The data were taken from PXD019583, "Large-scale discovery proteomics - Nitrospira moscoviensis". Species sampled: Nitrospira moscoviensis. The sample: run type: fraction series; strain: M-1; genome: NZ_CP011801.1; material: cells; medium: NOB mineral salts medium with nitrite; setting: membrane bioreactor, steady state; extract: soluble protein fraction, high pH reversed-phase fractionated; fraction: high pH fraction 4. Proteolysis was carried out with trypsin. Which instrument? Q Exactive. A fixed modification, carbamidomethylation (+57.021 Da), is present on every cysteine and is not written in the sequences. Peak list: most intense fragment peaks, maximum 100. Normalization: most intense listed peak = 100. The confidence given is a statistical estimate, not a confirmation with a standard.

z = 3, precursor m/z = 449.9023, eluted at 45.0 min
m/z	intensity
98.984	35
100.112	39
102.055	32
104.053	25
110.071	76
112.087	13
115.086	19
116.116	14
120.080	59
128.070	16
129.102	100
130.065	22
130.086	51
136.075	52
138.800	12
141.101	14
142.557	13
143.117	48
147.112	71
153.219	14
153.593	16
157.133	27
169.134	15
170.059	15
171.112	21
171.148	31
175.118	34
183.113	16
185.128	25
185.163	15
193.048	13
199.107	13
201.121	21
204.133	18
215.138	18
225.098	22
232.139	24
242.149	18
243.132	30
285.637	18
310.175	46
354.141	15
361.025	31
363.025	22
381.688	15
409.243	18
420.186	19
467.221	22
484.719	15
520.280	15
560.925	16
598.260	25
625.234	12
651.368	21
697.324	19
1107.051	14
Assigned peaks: y1 = 147.11, y2 = 310.18, y3 = 409.24, y5 = 651.37, b2 = 201.12, b4 = 467.22, b5 = 598.26, b6 = 697.32, y1-H2O = 129.10, y1-NH3 = 130.09, y4-H2O = 520.28, b2-H2O = 183.11, imm E = 102.06, imm M = 104.05, imm H = 110.07, imm Y = 136.08
Best candidate: LSHEMVLEVYK (99%)
Molecular formula: C61H98N14O18S
Monoisotopic mass: 1346.6904 Da
Error: -4.0 ppm
Intensity explained: 42%
Cleavages seen: 7 of 10
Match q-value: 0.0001
Protein: Ribosomal protein S23 (NITMOv2_3481, A0A0K2GFZ1)
Observed mass: 1346.685 Da
Stretches of unproven order: L1-S2, H3-E4, L7-E8